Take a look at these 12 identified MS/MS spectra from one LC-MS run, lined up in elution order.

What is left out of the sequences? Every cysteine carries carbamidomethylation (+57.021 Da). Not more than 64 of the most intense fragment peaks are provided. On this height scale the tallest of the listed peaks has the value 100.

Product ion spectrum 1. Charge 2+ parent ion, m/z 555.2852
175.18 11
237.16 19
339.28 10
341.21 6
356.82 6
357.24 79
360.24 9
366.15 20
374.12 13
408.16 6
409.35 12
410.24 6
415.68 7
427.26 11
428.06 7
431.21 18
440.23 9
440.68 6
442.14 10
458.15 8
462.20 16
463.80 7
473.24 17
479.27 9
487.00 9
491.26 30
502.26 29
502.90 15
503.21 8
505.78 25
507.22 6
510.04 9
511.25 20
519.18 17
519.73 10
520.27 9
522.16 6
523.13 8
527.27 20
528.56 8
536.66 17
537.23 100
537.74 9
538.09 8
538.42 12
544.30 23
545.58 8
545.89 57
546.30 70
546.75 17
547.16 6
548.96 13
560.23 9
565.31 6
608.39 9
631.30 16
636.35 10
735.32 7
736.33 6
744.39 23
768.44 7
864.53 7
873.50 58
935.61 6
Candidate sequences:
#1 VHELAEAQGR | confident, 99%
Calculated mass: 1108.5625 Da
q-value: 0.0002
Taxon: Prymnesium parvum
Identified fragments: 175.18 [y1], 360.24 [y3], 431.21 [y4], 560.23 [y5], 631.30 [y6], 744.39 [y7], 873.50 [y8], 505.78 [y9 2+], 237.16 [b2], 366.15 [b3], 479.27 [b4], 935.61 [b9], 546.30 [precursor-H2O 2+]

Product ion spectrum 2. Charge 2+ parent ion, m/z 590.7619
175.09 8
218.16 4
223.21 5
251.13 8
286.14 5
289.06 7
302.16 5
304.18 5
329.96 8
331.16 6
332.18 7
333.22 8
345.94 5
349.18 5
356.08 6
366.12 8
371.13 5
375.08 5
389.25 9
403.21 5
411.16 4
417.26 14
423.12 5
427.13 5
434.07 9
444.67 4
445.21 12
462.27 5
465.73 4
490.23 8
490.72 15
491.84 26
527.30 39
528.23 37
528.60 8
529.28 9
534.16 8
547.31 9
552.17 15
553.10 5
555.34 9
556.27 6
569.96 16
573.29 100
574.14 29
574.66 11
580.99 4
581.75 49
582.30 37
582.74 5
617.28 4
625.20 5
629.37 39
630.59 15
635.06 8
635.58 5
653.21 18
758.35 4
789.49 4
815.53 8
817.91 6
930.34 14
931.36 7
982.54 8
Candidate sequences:
#1 YSDGETPQQR | confident, 99%
Calculated mass: 1179.5156 Da
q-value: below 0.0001
Taxon: Prymnesium parvum
Identified fragments: 175.09 [y1], 629.37 [y5], 758.35 [y6], 815.53 [y7], 930.34 [y8], 465.73 [y8 2+], 251.13 [b2], 366.12 [b3], 423.12 [b4], 552.17 [b5], 653.21 [b6], 286.14 [y2-NH3], 534.16 [b5-H2O], 223.21 [a2], 625.20 [a6], 581.75 [precursor-H2O 2+], 553.10 [b5 13C], 931.36 [y8 13C]

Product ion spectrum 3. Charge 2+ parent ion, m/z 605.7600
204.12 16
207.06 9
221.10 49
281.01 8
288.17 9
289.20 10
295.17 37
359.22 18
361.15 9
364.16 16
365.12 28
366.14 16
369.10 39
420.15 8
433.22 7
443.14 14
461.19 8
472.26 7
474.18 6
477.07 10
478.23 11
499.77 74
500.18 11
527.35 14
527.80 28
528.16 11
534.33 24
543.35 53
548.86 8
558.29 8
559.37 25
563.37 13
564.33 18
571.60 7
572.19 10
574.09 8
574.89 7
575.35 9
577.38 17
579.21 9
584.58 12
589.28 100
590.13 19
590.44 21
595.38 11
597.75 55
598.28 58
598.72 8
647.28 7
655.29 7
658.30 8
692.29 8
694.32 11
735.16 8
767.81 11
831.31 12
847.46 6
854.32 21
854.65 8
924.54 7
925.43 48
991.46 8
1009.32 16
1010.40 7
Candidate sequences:
#1 SAEACQSLCGK | fairly confident, 90%
Calculated mass: 1209.5118 Da
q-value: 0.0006
Taxon: Prymnesium parvum
Identified fragments: 204.12 [y2], 364.16 [y3], 477.07 [y4], 564.33 [y5], 692.29 [y6], 288.17 [b3], 359.22 [b4], 647.28 [b6], 847.46 [b8], 597.75 [precursor-NH3 2+]

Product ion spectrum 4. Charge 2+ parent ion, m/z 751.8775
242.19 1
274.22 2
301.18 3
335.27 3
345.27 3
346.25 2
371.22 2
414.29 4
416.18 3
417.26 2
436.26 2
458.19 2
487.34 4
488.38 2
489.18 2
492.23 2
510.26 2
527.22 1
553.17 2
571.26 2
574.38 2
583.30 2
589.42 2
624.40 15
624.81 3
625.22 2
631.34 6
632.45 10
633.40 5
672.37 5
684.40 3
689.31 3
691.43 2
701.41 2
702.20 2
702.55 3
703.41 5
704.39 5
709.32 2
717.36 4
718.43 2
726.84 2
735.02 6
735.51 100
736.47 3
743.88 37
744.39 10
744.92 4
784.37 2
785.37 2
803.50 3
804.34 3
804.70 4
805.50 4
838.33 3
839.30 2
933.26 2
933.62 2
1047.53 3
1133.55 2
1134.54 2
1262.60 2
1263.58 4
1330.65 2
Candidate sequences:
#1 QLESNQTAGSAAAVR | fairly confident, 90%
Calculated mass: 1501.7485 Da
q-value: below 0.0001
Taxon: Prymnesium parvum
Identified fragments: 274.22 [y2], 345.27 [y3], 416.18 [y4], 487.34 [y5], 574.38 [y6], 702.55 [y8], 803.50 [y9], 371.22 [b3], 458.19 [b4], 684.40 [y8-H2O], 672.37 [a6]

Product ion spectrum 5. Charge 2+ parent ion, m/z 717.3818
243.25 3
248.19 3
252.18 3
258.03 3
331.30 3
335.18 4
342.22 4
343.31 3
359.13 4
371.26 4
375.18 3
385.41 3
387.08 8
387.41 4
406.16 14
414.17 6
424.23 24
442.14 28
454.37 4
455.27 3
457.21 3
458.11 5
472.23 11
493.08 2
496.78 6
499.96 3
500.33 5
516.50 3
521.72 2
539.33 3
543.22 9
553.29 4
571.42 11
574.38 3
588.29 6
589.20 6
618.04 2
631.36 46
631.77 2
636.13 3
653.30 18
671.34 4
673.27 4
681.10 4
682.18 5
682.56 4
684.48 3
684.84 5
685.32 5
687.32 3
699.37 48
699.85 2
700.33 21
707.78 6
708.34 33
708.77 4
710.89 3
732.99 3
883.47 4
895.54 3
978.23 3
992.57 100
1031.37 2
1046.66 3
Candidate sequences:
#1 TAPTAPPPSAAPVEK | confident, 99%
Calculated mass: 1432.7562 Da
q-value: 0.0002
Taxon: Prymnesium parvum
Identified fragments: 375.18 [y3], 472.23 [y4], 543.22 [y5], 895.54 [y9], 992.57 [y10], 631.36 [y13 2+], 371.26 [b4], 442.14 [b5], 539.33 [b6], 636.13 [b7], 252.18 [b3-H2O], 424.23 [b5-H2O], 414.17 [a5], 708.34 [precursor-H2O 2+]

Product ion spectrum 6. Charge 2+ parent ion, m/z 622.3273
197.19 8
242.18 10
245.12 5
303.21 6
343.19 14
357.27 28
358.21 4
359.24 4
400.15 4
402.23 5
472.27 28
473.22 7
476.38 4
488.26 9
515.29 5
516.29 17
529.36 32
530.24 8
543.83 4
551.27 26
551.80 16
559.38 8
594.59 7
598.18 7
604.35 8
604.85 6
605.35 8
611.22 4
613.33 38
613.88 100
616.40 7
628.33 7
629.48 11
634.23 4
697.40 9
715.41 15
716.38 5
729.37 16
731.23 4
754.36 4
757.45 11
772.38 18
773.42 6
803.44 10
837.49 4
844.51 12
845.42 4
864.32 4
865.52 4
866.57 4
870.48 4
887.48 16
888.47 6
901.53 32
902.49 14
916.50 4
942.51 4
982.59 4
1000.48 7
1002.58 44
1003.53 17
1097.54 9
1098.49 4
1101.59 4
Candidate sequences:
#1 AAVTGDTVGDPLK | confident, 99%
Calculated mass: 1242.6456 Da
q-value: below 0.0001
Identified fragments: 357.27 [y3], 472.27 [y4], 529.36 [y5], 628.33 [y6], 729.37 [y7], 844.51 [y8], 901.53 [y9], 1002.58 [y10], 1101.59 [y11], 551.27 [y11 2+], 242.18 [b3], 343.19 [b4], 400.15 [b5], 515.29 [b6], 616.40 [b7], 715.41 [b8], 772.38 [b9], 887.48 [b10], 1097.54 [b12], 697.40 [b8-H2O], 754.36 [b9-H2O], 613.33 [precursor-H2O 2+], 358.21 [y3 13C], 473.22 [y4 13C], 530.24 [y5 13C], 716.38 [b8 13C], 773.42 [b9 13C], 845.42 [y8 13C], 888.47 [b10 13C], 902.49 [y9 13C], 1003.53 [y10 13C], 1098.49 [b12 13C]

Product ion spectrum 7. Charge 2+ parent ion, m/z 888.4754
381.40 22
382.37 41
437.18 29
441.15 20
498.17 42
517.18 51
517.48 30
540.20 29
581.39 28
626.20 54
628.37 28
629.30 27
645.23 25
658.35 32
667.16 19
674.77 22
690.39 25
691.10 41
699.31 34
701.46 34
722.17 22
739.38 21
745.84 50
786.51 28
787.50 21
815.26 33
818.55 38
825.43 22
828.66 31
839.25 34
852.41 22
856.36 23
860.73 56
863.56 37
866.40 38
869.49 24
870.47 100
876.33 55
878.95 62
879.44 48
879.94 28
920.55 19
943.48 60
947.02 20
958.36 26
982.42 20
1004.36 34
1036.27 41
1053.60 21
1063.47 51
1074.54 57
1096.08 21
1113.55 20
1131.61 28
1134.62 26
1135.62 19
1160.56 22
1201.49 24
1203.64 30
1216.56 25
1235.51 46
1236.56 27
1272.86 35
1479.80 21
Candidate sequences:
#1 TPSAFAAATISLKPGESK | fairly confident, 90%
Calculated mass: 1774.9465 Da
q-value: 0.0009
Taxon: Prymnesium parvum
Identified fragments: 517.18 [y5], 645.23 [y6], 1272.86 [y13], 818.55 [b9], 1131.61 [b12], 628.37 [b7-H2O or y6-NH3], 879.44 [precursor-H2O 2+]

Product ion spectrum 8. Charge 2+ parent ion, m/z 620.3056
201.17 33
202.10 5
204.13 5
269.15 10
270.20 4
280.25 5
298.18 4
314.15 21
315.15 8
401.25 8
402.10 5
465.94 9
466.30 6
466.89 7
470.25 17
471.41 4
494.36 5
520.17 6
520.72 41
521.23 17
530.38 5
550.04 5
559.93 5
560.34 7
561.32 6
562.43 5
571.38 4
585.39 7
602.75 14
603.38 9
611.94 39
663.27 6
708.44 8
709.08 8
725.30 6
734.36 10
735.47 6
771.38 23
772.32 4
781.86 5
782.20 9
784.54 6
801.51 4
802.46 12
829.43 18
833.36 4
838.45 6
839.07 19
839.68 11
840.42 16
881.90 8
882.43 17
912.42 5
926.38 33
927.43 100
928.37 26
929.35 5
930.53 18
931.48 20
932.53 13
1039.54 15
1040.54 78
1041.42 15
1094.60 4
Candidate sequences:
#1 SLISDDDFSIK | fairly confident, 90%
Calculated mass: 1238.6030 Da
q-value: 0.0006
Taxon: Prymnesium parvum
Identified fragments: 494.36 [y4], 926.38 [y8], 1039.54 [y9], 520.72 [y9 2+], 201.17 [b2], 314.15 [b3], 401.25 [b4]

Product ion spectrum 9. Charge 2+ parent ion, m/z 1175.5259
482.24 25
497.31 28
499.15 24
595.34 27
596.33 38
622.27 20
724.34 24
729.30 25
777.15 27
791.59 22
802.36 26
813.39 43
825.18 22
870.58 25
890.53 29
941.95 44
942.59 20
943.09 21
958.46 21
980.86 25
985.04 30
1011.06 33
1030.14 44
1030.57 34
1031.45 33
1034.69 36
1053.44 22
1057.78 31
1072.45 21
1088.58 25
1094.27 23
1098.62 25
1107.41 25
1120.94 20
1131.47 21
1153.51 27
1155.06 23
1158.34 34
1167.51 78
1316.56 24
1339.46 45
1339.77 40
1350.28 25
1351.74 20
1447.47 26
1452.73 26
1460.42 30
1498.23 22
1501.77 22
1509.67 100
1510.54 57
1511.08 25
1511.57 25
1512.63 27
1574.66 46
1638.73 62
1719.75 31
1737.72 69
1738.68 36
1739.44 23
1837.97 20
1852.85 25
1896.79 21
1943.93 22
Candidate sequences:
#1 NSGALAVVEGIGDHGCEYMTGGR | confident, 99%
Calculated mass: 2349.0478 Da
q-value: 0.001
Taxon: Prymnesium parvum
Identified fragments: 813.39 [y7], 1030.57 [y9], 1167.51 [y10], 1339.46 [y12], 1452.73 [y13], 1509.67 [y14], 1638.73 [y15], 1737.72 [y16], 1011.06 [y19 2+], 1088.58 [b22 2+], 497.31 [b6-NH3], 595.34 [b7-H2O], 596.33 [b7-NH3], 1943.93 [b19-NH3], 870.58 [a10], 1510.54 [y14 13C], 1738.68 [y16 13C]

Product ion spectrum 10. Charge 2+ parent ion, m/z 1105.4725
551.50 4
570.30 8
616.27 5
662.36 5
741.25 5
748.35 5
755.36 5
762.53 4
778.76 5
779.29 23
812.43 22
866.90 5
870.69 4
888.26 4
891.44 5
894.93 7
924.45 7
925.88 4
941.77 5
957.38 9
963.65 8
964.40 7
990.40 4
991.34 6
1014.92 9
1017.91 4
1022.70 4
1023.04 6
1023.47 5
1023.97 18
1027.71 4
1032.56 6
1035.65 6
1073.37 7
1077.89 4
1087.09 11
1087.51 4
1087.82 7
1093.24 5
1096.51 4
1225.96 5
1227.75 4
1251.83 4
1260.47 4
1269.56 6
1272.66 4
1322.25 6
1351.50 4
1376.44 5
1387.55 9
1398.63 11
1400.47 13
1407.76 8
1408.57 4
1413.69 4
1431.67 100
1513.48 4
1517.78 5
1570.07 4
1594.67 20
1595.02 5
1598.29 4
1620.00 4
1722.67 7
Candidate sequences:
#1 LDVCQYPDDYEGGQFFTR | fairly confident, 90%
Calculated mass: 2208.9422 Da
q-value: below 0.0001
Taxon: Prymnesium parvum
Identified fragments: 570.30 [y4], 755.36 [y6], 812.43 [y7], 1431.67 [y12], 1594.67 [y13], 1722.67 [y14], 616.27 [b5], 779.29 [b6], 1269.56 [b10], 1398.63 [b11], 924.45 [y8-NH3], 1087.51 [y9-NH3], 1413.69 [y12-H2O], 1096.51 [precursor-H2O 2+]

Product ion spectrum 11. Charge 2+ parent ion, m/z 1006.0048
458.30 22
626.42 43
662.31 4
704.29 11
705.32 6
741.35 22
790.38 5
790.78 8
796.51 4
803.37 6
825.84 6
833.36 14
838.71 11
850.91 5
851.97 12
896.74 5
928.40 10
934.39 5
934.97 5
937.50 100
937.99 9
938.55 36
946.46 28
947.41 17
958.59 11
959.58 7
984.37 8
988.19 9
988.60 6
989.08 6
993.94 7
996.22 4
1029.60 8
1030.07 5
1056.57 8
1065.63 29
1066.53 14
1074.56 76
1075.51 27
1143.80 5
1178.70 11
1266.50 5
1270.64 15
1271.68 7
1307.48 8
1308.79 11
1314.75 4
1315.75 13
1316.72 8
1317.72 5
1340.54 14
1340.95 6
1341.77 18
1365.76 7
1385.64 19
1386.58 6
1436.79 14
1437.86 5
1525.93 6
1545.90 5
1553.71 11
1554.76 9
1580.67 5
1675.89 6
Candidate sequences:
#1 ADLGEAFELQPVDPAPSVR | fairly confident, 90%
Calculated mass: 2010.0058 Da
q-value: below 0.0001
Taxon: Prymnesium parvum
Identified fragments: 458.30 [y4], 626.42 [y6], 741.35 [y7], 937.50 [y9], 1065.63 [y10], 1178.70 [y11], 1525.93 [y14], 704.29 [b7], 833.36 [b8], 946.46 [b9], 1074.56 [b10], 1270.64 [b12], 1385.64 [b13], 1553.71 [b15], 1436.79 [y13-H2O], 928.40 [b9-H2O], 1056.57 [b10-H2O], 705.32 [b7 13C], 947.41 [b9 13C], 1066.53 [y10 13C], 1075.51 [b10 13C], 1271.68 [b12 13C], 1386.58 [b13 13C], 1437.86 [y13-H2O 13C], 1554.76 [b15 13C]

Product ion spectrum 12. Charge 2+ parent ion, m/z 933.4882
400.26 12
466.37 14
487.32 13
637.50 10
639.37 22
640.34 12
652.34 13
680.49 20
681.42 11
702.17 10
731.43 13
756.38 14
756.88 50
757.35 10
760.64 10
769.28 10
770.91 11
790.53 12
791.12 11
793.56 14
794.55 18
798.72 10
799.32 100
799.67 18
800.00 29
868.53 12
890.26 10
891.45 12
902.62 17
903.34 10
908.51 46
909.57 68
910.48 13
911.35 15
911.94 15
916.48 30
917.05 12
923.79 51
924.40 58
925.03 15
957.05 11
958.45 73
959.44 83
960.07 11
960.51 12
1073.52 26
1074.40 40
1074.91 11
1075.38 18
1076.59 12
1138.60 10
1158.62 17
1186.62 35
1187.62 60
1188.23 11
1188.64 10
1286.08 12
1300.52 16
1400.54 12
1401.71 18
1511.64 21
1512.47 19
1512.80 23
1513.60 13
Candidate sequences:
#1 LGVPVTILDPAGMDSPAGR | fairly confident, 90%
Calculated mass: 1864.9717 Da
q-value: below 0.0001
Taxon: Prymnesium parvum
Identified fragments: 400.26 [y4], 487.32 [y5], 790.53 [y8], 958.45 [y10], 1073.52 [y11], 1186.62 [y12], 799.32 [y16 2+], 466.37 [b5], 680.49 [b7], 793.56 [b8], 908.51 [b9], 924.40 [precursor-H2O 2+], 681.42 [b7 13C]

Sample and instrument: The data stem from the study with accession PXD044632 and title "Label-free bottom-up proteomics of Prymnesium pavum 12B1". This one is from Prymnesium parvum. Recorded for this sample: strain: 12B1; material: lyophilized cell pellet; extract: tryptic peptides (urea/SDS lysate). Protein cleavage by trypsin. Fragment spectra were generated by CID and measured on Orbitrap Fusion. Fragments were measured at unit resolution, so match them within 0.5 m/z.